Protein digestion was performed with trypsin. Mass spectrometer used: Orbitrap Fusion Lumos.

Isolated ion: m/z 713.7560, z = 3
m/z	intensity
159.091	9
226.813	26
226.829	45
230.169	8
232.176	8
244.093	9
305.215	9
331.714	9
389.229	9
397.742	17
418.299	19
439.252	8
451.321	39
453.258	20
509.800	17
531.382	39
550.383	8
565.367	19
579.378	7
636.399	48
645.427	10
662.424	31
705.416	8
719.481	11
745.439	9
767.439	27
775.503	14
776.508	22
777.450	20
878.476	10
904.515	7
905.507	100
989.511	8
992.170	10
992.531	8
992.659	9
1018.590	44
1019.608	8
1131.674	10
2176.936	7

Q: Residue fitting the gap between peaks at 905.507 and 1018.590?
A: The separation is 113.083, consistent with leucine or isoleucine (L/I) at residue mass 113.084.

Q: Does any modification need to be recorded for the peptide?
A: Yes, the peptide has a TMTpro tag on the N-terminus and a TMTpro tag on K13.

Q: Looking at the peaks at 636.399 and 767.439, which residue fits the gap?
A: The peaks are 131.040 apart, matching methionine (M) with residue mass 131.040.

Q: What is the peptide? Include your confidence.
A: (tmtpro)-LIMDQIILQMGQK(tmtpro)
Estimated confidence: high

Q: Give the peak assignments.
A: 244.093 internal-DQ, 305.215 intact tag, 418.299 b1, 451.321 y1, 531.382 b2, 579.378 y2, 636.399 y3, 662.424 b3, 767.439 y4, 777.450 b4, 878.476 y5-NH3, 905.507 b5, 1018.590 b6, 1131.674 b7

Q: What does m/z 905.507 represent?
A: That peak, m/z 905.507, is b5: the first 5 residues (LIMDQ), charge 1+.

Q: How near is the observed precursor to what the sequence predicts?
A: Since the calculated m/z is 713.7557, the error works out to +0.4 ppm.

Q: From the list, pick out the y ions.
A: y1, y2, y3 and y4.